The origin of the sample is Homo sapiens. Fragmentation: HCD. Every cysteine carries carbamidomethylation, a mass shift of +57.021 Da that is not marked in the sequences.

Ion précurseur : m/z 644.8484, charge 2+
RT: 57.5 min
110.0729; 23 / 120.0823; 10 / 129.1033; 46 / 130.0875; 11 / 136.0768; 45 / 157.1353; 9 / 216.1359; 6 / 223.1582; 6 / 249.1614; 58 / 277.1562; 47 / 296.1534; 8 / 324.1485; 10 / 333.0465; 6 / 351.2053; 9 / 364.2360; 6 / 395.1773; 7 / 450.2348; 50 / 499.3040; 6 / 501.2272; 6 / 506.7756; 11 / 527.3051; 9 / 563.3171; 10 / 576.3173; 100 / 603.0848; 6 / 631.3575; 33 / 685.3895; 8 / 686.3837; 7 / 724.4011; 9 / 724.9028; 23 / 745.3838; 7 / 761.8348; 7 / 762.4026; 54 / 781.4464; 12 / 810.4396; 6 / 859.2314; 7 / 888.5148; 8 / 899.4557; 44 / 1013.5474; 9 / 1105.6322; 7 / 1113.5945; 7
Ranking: {"YLIHWPQGFK": "99%"}
Modified residues: none; Theoretical neutral mass: 1287.6764 Da; Bonds covered: 7 of 9; Order not fixed by the main ion series: G8-K10
Marked peaks:
- 110.0729: immonium H
- 120.0823: immonium F
- 129.1033: y1-H2O
- 130.0875: y1-NH3
- 136.0768: immonium Y
- 249.1614: a2
- 277.1562: b2
- 296.1534: int HW-CO
- 324.1485: int HW
- 351.2053: y3
- 364.2360: int LIH
- 450.2348: y7(2+)
- 499.3040: a4
- 506.7756: y8(2+)
- 527.3051: b4
- 563.3171: y9(2+)
- 576.3173: y5
- 745.3838: y6-NH3
- 762.4026: y6
- 810.4396: b6
- 899.4557: y7